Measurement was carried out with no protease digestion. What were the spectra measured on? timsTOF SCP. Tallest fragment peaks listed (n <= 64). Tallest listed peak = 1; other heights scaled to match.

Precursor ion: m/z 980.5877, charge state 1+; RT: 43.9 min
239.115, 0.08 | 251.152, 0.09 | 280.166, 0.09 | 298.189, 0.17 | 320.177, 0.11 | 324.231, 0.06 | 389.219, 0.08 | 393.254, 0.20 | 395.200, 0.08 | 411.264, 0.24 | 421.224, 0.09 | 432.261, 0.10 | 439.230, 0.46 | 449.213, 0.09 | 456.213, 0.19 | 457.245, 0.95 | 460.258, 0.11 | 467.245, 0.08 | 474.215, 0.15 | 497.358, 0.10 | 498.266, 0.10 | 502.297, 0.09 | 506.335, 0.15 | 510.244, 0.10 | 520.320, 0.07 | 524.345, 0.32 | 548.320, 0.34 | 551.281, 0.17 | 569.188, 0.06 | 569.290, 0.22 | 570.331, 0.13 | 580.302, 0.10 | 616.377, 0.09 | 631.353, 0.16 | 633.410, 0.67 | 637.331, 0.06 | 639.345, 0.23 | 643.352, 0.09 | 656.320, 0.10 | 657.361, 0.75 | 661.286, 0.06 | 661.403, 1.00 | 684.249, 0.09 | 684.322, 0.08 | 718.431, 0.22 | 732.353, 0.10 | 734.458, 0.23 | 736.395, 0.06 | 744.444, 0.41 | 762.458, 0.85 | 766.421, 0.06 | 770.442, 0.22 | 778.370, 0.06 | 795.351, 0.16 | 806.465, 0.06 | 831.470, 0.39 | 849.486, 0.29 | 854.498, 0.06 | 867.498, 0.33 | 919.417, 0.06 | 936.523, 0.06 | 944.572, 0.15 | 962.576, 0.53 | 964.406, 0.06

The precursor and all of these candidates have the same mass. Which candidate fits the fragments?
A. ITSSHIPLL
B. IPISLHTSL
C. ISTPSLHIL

B fits best.

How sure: 99%
What each peak is: int. HT 239.115, int. LH 251.152, y(3) 320.177, b(3) 324.231, b(4)-H2O 393.254, b(4) 411.264, y(4)-H2O 439.230, y(4) 457.245, b(5)-H2O 506.335, b(5) 524.345, int. PISLH 548.320, y(5) 570.331, a(6) 633.410, y(6)-H2O 639.345, y(6) 657.361, b(6) 661.403, a(7) 734.458, b(7)-H2O 744.444, b(7) 762.458, y(7) 770.442, b(8)-H2O 831.470, b(8) 849.486, y(8) 867.498, parent-H2O 962.576